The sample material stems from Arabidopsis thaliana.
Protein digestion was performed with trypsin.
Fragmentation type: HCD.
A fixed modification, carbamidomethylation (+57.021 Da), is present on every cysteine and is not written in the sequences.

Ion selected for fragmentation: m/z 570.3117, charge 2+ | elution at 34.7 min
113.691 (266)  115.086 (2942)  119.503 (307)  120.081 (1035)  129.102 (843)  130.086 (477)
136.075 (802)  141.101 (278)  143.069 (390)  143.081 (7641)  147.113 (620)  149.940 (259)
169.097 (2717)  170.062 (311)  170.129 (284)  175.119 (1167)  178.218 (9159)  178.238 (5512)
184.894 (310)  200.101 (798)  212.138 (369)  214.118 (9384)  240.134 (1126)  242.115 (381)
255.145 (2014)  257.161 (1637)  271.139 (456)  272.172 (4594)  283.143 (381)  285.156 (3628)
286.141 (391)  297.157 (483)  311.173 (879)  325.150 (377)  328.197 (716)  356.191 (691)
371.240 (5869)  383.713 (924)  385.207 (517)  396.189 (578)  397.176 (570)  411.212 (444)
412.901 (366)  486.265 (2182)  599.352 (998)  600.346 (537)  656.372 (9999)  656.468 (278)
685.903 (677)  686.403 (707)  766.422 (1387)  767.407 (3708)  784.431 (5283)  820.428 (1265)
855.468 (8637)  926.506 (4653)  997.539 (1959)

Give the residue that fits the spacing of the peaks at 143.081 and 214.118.
Delta = 71.037; match: alanine (A) (residue mass 71.037).

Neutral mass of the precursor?
The calculation (m/z − 1.00728) × 2 returns 1138.609 Da.

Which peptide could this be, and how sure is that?
AAAAAQGLDVPR
Assignment confidence: 99%

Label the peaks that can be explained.
115.09 is a2, 143.08 is b2, 175.12 is y1, 200.10 is int(AQ), 214.12 is b3, 255.15 is y2-NH3, 257.16 is a4, 271.14 is int(AAQ), 272.17 is y2, 285.16 is b4, 286.14 is int(GLD), 328.20 is a5, 356.19 is b5, 371.24 is y3, 383.71 is y7-H2O 2+, 385.21 is int(GLDV), 486.27 is y4, 599.35 is y5, 656.37 is y6, 766.42 is y7-H2O, 767.41 is y7-NH3, 784.43 is y7, 855.47 is y8, 926.51 is y9, 997.54 is y10

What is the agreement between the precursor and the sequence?
The calculated m/z is 570.3120, so the error is -0.5 ppm.